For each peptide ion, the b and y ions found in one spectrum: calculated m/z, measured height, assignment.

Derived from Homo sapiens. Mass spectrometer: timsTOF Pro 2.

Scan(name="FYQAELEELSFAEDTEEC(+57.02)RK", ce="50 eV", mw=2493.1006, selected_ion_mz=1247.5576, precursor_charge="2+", masses=[311.139, 463.245, 721.330, 822.377, 1210.563, 1284.552, 1371.584], heights=[333, 999, 583, 733, 433, 899, 882], label=["b2+", "y3+", "y5+", "y6+", "b10+", "y10+", "y11+"])

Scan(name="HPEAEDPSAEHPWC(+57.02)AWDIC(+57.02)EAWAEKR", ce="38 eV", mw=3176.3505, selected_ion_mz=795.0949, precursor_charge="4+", masses=[235.119, 303.214, 345.190, 364.162, 380.709, 432.257, 503.294, 525.245, 564.241, 581.787, 639.301, 649.276, 679.268, 689.373, 732.340, 742.315, 760.410, 857.849, 889.453, 934.390, 950.889, 989.440, 1008.402, 1049.483, 1057.970, 1063.433, 1162.567, 1200.492, 1245.000, 1277.594, 1407.605, 1463.674, 1534.711], heights=[307, 636, 999, 307, 643, 482, 272, 559, 105, 175, 321, 140, 524, 168, 398, 182, 286, 168, 608, 321, 405, 356, 161, 328, 196, 259, 70, 77, 405, 70, 168, 161, 251], label=["b2+", "y2+", "y5++", "b3+", "y6++", "y3+", "y4+", "y8++", "b5+", "y9++", "y10++", "b12++", "b6+", "y5+", "y11++", "b13++", "y6+", "b15++", "y7+", "b9+", "b16++", "y15++", "b17++", "y8+", "y16++", "b10+", "y9+", "b11+", "b21++", "y10+", "y23++", "y11+", "y12+"])

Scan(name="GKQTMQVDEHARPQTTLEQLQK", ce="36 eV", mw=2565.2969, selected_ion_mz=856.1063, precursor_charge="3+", masses=[314.182, 388.255, 516.314, 546.270, 671.378, 674.329, 691.336, 706.896, 775.426, 839.947, 888.424, 946.995, 1011.024, 1026.002, 1076.544, 1090.032, 1127.068, 1185.647, 1191.098, 1210.603, 1225.563], heights=[129, 282, 494, 999, 435, 282, 270, 482, 799, 306, 470, 505, 764, 952, 200, 823, 270, 870, 717, 588, 329], label=["b3+", "y3+", "y4+", "b5+", "y11++", "b6+", "b12++", "y12++", "y13++", "y14++", "b8+", "y16++", "y17++", "b18++", "y18++", "b19++", "y19++", "y10+", "y20++", "b21++", "b11+"])